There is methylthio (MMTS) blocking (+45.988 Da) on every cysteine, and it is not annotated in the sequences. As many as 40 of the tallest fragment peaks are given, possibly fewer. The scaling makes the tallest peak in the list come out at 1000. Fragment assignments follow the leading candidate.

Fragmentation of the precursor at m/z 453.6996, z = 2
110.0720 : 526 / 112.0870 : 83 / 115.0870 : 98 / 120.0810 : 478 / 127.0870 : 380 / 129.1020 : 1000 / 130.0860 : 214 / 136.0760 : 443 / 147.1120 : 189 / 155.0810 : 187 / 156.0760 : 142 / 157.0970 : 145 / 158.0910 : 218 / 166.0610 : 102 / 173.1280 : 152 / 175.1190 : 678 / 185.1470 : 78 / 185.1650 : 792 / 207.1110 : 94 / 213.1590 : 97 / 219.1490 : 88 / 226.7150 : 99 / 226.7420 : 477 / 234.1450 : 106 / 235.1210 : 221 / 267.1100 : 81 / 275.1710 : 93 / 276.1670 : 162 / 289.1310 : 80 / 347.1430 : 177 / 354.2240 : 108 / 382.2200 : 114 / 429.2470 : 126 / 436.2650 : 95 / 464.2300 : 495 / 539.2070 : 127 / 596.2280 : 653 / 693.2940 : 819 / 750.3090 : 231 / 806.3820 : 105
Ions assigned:
112.09  imm. R-17
129.10  a2
157.10  b2
158.09  y1-17
175.12  y1
276.17  y2
347.14  y6^2+
539.21  y4
596.23  y5
750.31  y7
Interpretation: GVGPGCNTR
Match confidence: very strong, 99%
Close rivals: n/a
Elemental formula: C34H59N13O12S2 | Monoisotopic mass: 905.3848 Da | Mass error: -0.1 ppm | Bond coverage: 6 of 8 | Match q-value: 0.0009 | From protein: Transcription factor E2F4 (E2F4, Q16254) | Residues: 83-91 | Species: Homo sapiens | Precursor neutral mass: 905.385 Da

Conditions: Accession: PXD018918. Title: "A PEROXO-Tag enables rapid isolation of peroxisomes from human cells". The origin of the sample is Homo sapiens. Experimental condition: strain: HEK293T; material: whole-cell lysate; extract: none (whole-cell digest); pool: Control-PEROXO and HA-PEROXO cells combined, high pH fractionated. The sample was digested using trypsin. MS instrument: Q Exactive HF-X.